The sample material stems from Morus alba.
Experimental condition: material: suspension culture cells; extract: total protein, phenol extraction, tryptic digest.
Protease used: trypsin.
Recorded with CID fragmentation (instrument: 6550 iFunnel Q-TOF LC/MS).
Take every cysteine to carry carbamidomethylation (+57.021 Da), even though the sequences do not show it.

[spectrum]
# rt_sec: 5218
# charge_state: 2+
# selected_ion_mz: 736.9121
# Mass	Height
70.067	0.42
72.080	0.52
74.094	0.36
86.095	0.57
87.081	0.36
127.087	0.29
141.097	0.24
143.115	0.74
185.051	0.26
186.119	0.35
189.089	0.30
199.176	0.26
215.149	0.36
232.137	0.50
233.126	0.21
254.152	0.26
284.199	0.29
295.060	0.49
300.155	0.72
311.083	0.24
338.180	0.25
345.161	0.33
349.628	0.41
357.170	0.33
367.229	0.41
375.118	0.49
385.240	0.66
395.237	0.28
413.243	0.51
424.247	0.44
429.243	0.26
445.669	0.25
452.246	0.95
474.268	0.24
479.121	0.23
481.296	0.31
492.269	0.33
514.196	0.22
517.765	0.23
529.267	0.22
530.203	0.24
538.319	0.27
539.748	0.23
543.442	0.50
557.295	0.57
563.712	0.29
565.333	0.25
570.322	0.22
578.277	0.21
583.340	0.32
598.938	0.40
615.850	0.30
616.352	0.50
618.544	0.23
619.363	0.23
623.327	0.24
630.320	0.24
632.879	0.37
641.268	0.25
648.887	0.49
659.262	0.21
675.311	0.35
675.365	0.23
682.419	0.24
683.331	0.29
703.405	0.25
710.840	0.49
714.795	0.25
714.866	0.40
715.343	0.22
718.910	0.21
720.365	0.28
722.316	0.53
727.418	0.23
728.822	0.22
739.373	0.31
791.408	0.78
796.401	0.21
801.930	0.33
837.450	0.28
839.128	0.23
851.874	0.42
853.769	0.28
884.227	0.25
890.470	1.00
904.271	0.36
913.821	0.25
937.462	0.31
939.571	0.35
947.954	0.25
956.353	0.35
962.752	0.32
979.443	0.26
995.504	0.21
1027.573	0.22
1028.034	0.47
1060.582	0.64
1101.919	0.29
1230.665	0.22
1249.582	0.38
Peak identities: imm P at 70.067, imm V at 72.080, imm L/I at 86.095, y2 at 232.137, LGI internal at 284.199, b3 at 300.155, b4 at 413.243, b5-H2O at 452.246, y5 at 557.295, b6-H2O at 565.333, b6 at 583.340, y12++ at 615.850, b7 at 682.419, y6 at 720.365, y7 at 791.408, y8 at 890.470, y10 at 1060.582, y12 at 1230.665
Candidate: ELGIGIVAYS[+27.9949]PLGR, 85%
Theoretical neutral mass: 1471.8035 Da
Precursor error: +4.2 ppm
Share of listed intensity explained: 26%
Precursor neutral mass: 1471.810 Da
Order taken from the database: E1-L2, G5-I6, S10-L12, G13-R14